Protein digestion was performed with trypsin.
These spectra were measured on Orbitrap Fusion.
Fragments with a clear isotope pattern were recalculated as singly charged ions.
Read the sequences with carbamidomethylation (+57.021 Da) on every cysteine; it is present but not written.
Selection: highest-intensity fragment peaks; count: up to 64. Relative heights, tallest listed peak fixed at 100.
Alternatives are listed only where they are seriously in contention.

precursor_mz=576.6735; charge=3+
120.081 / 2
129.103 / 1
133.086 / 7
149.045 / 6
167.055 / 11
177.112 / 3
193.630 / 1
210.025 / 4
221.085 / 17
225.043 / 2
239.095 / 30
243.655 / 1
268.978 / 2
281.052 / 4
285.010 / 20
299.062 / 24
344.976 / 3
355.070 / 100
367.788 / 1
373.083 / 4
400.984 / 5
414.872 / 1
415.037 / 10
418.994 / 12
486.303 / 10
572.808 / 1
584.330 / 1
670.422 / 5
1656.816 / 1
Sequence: LTQQLFDVLALPLTR
Match probability: 60%
Also possible: another sequence or form (prob. 40%)
Fragment matches: immonium F at 120.081, y4++ at 243.655, y4 at 486.303, b5 at 584.330, y6 at 670.422